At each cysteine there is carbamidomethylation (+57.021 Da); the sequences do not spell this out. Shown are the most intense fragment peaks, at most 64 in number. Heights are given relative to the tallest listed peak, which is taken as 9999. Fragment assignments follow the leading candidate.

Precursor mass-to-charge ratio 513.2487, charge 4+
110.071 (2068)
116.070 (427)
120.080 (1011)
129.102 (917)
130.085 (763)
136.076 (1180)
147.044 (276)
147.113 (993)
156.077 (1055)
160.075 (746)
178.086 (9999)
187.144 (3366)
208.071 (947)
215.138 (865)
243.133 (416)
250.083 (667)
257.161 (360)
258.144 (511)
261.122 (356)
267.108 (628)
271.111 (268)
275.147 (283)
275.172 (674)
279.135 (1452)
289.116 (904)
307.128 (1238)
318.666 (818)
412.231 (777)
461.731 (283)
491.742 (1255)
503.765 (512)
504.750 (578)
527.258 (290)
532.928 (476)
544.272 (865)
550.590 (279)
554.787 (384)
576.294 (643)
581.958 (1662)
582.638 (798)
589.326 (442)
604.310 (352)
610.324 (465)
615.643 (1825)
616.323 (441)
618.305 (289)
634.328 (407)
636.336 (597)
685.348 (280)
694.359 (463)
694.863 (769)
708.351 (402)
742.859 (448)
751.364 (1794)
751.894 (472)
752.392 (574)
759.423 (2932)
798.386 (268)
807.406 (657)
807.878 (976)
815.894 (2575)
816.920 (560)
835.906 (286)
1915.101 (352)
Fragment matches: 178.086 a1 | 187.144 internal TI-CO | 815.894 y13^2+ | 110.071 imm(H) | 615.643 y15^3+ | 751.364 b12^2+ | 581.958 y14^3+ | 279.135 a2 | 307.128 b2 | 136.076 imm(Y) | 120.080 imm(F) | 147.113 y1 | 129.102 y1-H2O | 289.116 b2-H2O | 544.272 y13^3+ | 215.138 internal TI | 318.666 y5^2+ | 412.231 y3 | 694.863 y11^2+ 13C | 130.085 y1-NH3 | 275.172 y2 | 258.144 y2-NH3 | 694.359 y11^2+ | 742.859 y12-NH3^2+ | 243.133 internal IE | 257.161 y2-H2O | 527.258 b8^2+ | 618.305 y5-H2O | 275.147 y4^2+ | 685.348 y11-H2O^2+
Proposed sequence: [+42.0106]-YTIENPRHFVDSHHQK
Probability: 0.90
Lower-ranked matches: none close
Modified residues: acetylation on the N-terminus | Elemental formula: C91H132N28O27 | Error: -7.8 ppm | Matched intensity: 66% | Cleavages seen: 10 of 15 | Species: Homo sapiens | Measured neutral mass: 2048.966 Da | Order taken from the database: E4-N5, P6-H8, F9-D11

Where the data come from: Organism of origin: Homo sapiens. For digestion, trypsin was used. The fragments were produced by HCD.